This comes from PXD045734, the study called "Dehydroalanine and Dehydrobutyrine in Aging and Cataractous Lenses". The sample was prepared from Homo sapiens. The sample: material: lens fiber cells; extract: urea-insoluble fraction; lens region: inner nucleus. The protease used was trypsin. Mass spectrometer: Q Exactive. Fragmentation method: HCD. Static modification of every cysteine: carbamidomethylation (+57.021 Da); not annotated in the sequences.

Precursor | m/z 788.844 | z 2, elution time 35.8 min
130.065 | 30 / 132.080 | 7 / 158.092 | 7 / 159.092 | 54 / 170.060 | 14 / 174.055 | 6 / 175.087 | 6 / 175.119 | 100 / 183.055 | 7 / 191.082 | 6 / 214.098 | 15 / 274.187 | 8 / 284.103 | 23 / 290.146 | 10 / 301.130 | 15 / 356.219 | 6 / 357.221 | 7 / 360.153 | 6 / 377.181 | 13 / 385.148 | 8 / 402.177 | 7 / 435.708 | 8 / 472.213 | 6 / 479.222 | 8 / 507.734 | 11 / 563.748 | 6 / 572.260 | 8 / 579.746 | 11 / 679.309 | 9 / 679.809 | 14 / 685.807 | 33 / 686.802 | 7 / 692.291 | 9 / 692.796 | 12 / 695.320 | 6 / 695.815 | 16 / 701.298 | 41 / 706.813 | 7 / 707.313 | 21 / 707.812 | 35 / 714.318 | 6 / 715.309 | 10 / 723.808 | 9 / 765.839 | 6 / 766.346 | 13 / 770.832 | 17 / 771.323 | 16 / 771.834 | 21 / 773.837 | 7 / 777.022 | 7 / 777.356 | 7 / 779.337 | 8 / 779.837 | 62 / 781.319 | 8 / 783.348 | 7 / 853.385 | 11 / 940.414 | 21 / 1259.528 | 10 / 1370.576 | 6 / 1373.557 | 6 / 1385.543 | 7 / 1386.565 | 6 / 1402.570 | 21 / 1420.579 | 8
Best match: WNTW(diox)SSSYRSDR (prob. 90%)
Modifications: dioxidation on W4
Monoisotopic mass: 1575.6702 Da
Protein match: Beta-crystallin B1 (CRYBB1, P53674)
Residues: 124-135
Residues the ladder does not order: W1-N2, S6-R9
Interpreted peaks: y1-17 158.092, W immonium 159.092, y1 175.119, b2-17 284.103, y2 290.146, b2 301.130, y3-17 360.153, y3 377.181, b3-17 385.148, b3 402.177, y7(2+) 435.708, y8(2+) 479.222, y9-17(2+) 579.746, y11-18(2+) 686.802, y6-17 766.346, precursor-18(2+) 779.837, y7-17 853.385, y8-17 940.414, y10-17 1259.528, b11-17 1385.543, b11 1402.570